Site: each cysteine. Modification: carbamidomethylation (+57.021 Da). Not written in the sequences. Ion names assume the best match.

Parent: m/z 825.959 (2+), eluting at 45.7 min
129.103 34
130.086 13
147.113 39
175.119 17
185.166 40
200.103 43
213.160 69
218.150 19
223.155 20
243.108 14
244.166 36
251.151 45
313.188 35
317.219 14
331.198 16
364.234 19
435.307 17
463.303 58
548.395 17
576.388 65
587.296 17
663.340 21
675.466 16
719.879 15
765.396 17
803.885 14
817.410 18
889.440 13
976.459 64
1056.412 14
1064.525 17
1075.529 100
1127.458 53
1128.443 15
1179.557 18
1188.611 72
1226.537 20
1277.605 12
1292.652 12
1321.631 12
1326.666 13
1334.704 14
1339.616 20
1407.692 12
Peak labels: 147.113 y1 +K | 218.150 y2 +A | 317.219 y3 +V | 976.459 y9 | 1075.529 y10 +V | 1188.611 y11 +L | 663.340 y12^2+ +H | 719.879 y13^2+ +L | 213.160 b2 +VL | 463.303 b4 +LH | 576.388 b5 +L | 1334.704 b12 | 129.103 y1-H2O | 130.086 y1-NH3 | 185.166 a2 | 435.307 a4 | 548.395 a5 | 223.155 LH-CO internal | 251.151 LH internal | 364.234 LLH internal
Plausible peptides:
  VLLHLVSAQEEDVAK: confident
Chemical formula: C73H123N19O24
Measured neutral mass: 1649.903 Da
Likely interfering peptide: AQILVAGDNFGCGSSR (2+), giving 175.119 y1 | 200.103 b2 | 313.188 b3 | 1056.412 y10 | 1127.458 y11 | 1339.616 y13

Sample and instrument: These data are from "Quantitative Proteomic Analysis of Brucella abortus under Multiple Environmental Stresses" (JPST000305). The sample derives from Brucella abortus. Sample conditions: strain: 104-M; material: cells. Digestion protease: trypsin. The spectra were recorded on Q Exactive.